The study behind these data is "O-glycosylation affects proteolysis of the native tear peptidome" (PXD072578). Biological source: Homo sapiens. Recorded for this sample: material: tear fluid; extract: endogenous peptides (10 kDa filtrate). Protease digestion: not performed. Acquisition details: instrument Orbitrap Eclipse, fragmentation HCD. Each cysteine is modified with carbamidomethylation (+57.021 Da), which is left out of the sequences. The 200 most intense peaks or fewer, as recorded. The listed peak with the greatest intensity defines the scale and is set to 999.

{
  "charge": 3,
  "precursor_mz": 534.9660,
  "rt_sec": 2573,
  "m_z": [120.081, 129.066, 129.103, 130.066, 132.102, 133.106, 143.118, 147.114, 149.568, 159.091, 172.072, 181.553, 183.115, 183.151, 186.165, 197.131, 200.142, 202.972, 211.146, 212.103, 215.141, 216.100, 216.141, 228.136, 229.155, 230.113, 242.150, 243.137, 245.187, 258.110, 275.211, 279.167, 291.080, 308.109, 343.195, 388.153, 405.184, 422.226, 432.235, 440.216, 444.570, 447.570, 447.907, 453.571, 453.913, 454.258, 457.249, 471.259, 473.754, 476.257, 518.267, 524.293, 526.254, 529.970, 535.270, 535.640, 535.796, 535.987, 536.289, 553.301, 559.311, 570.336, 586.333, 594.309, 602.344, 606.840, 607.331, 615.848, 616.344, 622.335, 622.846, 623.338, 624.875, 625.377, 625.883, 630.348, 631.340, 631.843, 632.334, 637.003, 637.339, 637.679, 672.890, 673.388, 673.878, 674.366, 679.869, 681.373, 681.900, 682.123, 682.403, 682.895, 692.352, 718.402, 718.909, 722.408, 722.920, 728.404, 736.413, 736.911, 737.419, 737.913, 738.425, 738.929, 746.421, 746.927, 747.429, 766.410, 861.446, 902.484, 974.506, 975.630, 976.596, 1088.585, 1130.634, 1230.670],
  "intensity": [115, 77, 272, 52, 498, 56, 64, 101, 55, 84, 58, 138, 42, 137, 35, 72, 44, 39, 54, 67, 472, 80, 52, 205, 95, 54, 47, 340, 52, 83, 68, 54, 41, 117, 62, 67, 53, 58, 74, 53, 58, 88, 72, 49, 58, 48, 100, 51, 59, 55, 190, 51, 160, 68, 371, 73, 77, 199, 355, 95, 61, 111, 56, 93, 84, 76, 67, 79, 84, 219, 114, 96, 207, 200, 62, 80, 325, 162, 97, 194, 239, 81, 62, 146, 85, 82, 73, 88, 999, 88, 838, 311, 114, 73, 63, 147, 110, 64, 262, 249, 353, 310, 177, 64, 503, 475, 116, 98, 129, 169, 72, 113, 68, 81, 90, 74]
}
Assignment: AGITNLKKCSTSPLL, 99%
PTMs: only the fixed ones; Molecular formula: C69H123N19O22S; Calculated monoisotopic mass: 1601.8811 Da; Explained intensity: 16%; From protein: Lactotransferrin (LTF, P02788); Location: 688-702; Order taken from the database: A1-G2, K7-S12
What each peak is: 132.102 y(1), 631.340 b(12)++, 736.413 b(14)++, 736.911 b(14)++ iso1, 622.335 b(12)-H2O++, 631.843 b(12)++ iso1, 570.336 b(6), 457.249 b(5), 553.301 b(6)-NH3, 681.373 y(12)++, 129.066 b(2), 679.869 b(13)++, 343.195 b(4), 133.106 y(1) iso1, 440.216 b(5)-NH3, 245.187 y(2), 242.150 b(3)